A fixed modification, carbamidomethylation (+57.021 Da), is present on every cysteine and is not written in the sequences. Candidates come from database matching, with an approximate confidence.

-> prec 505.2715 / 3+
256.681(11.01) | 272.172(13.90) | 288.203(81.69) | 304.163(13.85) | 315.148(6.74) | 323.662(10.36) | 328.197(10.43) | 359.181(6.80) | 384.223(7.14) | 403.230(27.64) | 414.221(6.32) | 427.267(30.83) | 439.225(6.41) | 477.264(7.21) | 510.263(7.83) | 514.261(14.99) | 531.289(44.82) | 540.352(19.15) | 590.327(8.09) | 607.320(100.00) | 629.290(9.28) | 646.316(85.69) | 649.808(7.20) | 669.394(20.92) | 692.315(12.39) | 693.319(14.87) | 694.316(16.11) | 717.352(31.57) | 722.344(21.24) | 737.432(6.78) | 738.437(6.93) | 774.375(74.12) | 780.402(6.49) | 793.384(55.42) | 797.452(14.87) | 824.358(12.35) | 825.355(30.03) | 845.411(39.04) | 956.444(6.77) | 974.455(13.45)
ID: AKQVIEAGADQDLR
How sure: 99%
Calculated monoisotopic mass: 1512.7896 Da; Error: +2.0 ppm; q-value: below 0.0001; Species: Myxococcus xanthus; Order taken from the database: A1-Q3, L13-R14
Labelled peaks:
256.681(11.01) (unassigned) | 272.172(13.90) (unassigned) | 288.203(81.69) (y2) | 304.163(13.85) (unassigned) | 315.148(6.74) (y5-NH3(2+)) | 323.662(10.36) (y5(2+)) | 328.197(10.43) (b3) | 359.181(6.80) (y6(2+)) | 384.223(7.14) (unassigned) | 403.230(27.64) (y3) | 414.221(6.32) (unassigned) | 427.267(30.83) (b4) | 439.225(6.41) (unassigned) | 477.264(7.21) (unassigned) | 510.263(7.83) (unassigned) | 514.261(14.99) (y4-NH3) | 531.289(44.82) (y4) | 540.352(19.15) (b5) | 590.327(8.09) (unassigned) | 607.320(100.00) (unassigned) | 629.290(9.28) (y5-NH3) | 646.316(85.69) (y5) | 649.808(7.20) (unassigned) | 669.394(20.92) (b6) | 692.315(12.39) (unassigned) | 693.319(14.87) (unassigned) | 694.316(16.11) (unassigned) | 717.352(31.57) (y6) | 722.344(21.24) (unassigned) | 737.432(6.78) (unassigned) | 738.437(6.93) (unassigned) | 774.375(74.12) (y7) | 780.402(6.49) (unassigned) | 793.384(55.42) (unassigned) | 797.452(14.87) (b8) | 824.358(12.35) (unassigned) | 825.355(30.03) (unassigned) | 845.411(39.04) (y8) | 956.444(6.77) (y9-H2O) | 974.455(13.45) (y9)

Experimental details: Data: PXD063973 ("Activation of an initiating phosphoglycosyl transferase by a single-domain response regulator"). The origin of the sample is Myxococcus xanthus DK 1622. Conditions of this sample: strain: DK1622 background; material: cells. Protease: trypsin. Spectra were acquired by HCD fragmentation; the instrument was Orbitrap Exploris 480.